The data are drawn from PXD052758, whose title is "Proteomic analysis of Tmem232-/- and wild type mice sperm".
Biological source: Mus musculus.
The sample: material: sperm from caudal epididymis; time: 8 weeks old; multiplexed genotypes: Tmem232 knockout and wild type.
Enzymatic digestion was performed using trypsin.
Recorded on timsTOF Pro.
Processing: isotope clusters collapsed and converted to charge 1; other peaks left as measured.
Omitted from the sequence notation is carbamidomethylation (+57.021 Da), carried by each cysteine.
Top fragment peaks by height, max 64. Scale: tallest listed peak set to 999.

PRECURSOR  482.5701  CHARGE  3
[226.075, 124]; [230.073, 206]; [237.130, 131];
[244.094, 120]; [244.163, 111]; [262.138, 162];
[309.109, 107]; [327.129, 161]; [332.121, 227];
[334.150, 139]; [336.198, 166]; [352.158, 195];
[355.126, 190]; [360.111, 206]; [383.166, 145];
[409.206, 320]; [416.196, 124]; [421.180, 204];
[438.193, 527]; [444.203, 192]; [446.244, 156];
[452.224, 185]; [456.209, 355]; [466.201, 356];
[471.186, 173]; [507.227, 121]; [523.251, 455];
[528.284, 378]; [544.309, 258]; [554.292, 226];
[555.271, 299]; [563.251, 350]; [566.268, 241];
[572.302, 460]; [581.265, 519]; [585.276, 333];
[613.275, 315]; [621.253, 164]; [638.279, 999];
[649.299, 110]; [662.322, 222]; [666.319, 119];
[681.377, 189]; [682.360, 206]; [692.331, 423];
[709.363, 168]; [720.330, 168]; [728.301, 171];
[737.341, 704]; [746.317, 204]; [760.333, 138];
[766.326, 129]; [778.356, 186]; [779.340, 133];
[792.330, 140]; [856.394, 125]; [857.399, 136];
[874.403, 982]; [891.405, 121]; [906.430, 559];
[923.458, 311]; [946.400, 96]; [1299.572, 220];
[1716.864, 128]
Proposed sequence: KENTVHVDNFDK
Confidence: almost certain
Molecular formula: C62H96N18O22; Theoretical neutral mass: 1444.6947 Da; Explained intensity: 52%; Cleavages seen: 7 of 11; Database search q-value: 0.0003; Species: Mus musculus; Observed mass: 1444.688 Da
Fragment annotation: EN internal 244.094; y2 262.138; HVD internal 352.158; y3 409.206; NTVH internal 452.224; b4-NH3 456.209; HVDN internal 466.201; y4 523.251; a5 544.309; b5-H2O 554.292; b5-NH3 555.271; b5 572.302; y5-NH3 621.253; y5 638.279; b6-NH3 692.331; b6 709.363; y6-NH3 720.330; y6 737.341; y7-H2O 856.394; y7-H2O 13C 857.399; y7 874.403; b8-NH3 906.430; b8 923.458; b11 1299.572